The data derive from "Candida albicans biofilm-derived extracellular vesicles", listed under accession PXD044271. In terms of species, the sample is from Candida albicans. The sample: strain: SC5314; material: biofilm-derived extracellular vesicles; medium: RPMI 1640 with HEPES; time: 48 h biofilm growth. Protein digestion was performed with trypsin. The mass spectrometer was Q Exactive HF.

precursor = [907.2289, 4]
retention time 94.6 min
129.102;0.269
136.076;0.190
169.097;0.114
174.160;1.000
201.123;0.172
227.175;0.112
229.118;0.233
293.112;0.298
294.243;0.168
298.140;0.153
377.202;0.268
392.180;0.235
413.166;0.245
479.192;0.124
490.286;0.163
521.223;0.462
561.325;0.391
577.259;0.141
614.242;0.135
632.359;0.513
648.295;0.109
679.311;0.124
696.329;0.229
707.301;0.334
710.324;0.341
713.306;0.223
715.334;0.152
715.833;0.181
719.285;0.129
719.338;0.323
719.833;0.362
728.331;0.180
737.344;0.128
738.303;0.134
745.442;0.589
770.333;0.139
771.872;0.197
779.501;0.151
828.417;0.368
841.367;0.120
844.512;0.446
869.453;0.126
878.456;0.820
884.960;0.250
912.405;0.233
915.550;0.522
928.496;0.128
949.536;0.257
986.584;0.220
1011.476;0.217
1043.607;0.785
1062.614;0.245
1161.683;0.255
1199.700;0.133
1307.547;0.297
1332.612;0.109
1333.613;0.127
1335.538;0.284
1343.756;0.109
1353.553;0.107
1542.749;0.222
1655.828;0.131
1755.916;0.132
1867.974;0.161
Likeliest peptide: DIYEWPADVKDPIIIVPAEDGSGVGAAVIAALTEK picked at isotope +3 (prob. 0.99)
Modifications: none; Monoisotopic mass: 3621.8818 Da; Matched intensity: 63%
Marked peaks:
129.102	y1-H2O
136.076	imm(Y)
169.097	int(PA)
201.123	a2
227.175	int(II)
229.118	b2
293.112	int(YE)
298.140	int(PAE)
377.202	y3
392.180	b3
413.166	int(PAED)
479.192	int(YEW)
490.286	y4
521.223	b4
561.325	y5
632.359	y6
679.311	a5
707.301	b5
715.334	b12++
715.833	b12++ iso1
745.442	y7
771.872	b13++
828.417	b14++
844.512	y8
869.453	y19-H2O++
878.456	y19++
884.960	b15++
915.550	y9
986.584	y10
1043.607	y11
1199.700	y13
1332.612	b11
1333.613	b11 iso1
1343.756	y15
1542.749	b13
1655.828	b14
1755.916	y19
1867.974	b16